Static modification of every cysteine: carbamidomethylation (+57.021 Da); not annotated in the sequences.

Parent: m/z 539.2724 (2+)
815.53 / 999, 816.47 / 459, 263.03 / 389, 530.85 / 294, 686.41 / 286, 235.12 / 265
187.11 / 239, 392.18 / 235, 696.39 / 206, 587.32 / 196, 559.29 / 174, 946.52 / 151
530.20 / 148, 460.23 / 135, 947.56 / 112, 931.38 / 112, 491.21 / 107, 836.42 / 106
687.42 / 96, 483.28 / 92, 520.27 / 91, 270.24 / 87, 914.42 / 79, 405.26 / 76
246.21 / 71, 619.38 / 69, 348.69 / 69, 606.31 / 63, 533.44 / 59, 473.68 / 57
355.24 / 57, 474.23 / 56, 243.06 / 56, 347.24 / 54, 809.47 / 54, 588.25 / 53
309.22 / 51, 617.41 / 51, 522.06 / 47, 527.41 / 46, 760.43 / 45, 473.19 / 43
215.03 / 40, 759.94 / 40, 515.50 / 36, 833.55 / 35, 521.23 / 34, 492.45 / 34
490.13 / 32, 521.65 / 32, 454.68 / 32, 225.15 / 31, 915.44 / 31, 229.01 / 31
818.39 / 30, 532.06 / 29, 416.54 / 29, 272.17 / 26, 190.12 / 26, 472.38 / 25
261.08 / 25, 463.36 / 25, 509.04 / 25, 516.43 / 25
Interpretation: MMEVNNLVK
Assignment confidence: 99%
PTMs: none; Calculated mass: 1076.5358 Da; Error: -5.2 ppm; Protein's organism: Prymnesium parvum; Observed mass: 1076.530 Da
Assignments:
815.53 / 999 (y7+), 816.47 / 459 (y7+ isotope), 263.03 / 389 (b2+), 530.85 / 294 (unassigned), 686.41 / 286 (y6+), 235.12 / 265 (a2+)
187.11 / 239 (unassigned), 392.18 / 235 (b3+), 696.39 / 206 (unassigned), 587.32 / 196 (y5+), 559.29 / 174 (unassigned), 946.52 / 151 (y8+)
530.20 / 148 (prec-H2O++), 460.23 / 135 (unassigned), 947.56 / 112 (y8+ isotope), 931.38 / 112 (b8+), 491.21 / 107 (b4+), 836.42 / 106 (unassigned)
687.42 / 96 (y6+ isotope), 483.28 / 92 (unassigned), 520.27 / 91 (unassigned), 270.24 / 87 (unassigned), 914.42 / 79 (b8-NH3+), 405.26 / 76 (unassigned)
246.21 / 71 (y2+), 619.38 / 69 (unassigned), 348.69 / 69 (unassigned), 606.31 / 63 (unassigned), 533.44 / 59 (unassigned), 473.68 / 57 (unassigned)
355.24 / 57 (unassigned), 474.23 / 56 (unassigned), 243.06 / 56 (unassigned), 347.24 / 54 (unassigned), 809.47 / 54 (unassigned), 588.25 / 53 (unassigned)
309.22 / 51 (unassigned), 617.41 / 51 (unassigned), 522.06 / 47 (unassigned), 527.41 / 46 (unassigned), 760.43 / 45 (unassigned), 473.19 / 43 (b4-H2O+)
215.03 / 40 (unassigned), 759.94 / 40 (unassigned), 515.50 / 36 (unassigned), 833.55 / 35 (unassigned), 521.23 / 34 (unassigned), 492.45 / 34 (unassigned)
490.13 / 32 (unassigned), 521.65 / 32 (unassigned), 454.68 / 32 (unassigned), 225.15 / 31 (unassigned), 915.44 / 31 (b8-NH3+ isotope), 229.01 / 31 (unassigned)
818.39 / 30 (unassigned), 532.06 / 29 (unassigned), 416.54 / 29 (unassigned), 272.17 / 26 (unassigned), 190.12 / 26 (unassigned), 472.38 / 25 (unassigned)
261.08 / 25 (unassigned), 463.36 / 25 (unassigned), 509.04 / 25 (unassigned), 516.43 / 25 (unassigned)

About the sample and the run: Source organism: Prymnesium parvum. Conditions of this sample: strain: 12B1; material: lyophilized cell pellet; extract: tryptic peptides (urea/SDS lysate). The protein sample was treated with trypsin for digestion. For these measurements the instrument was Orbitrap Fusion and fragmentation was done by CID. Fragments were measured at unit resolution, so match them within 0.5 m/z.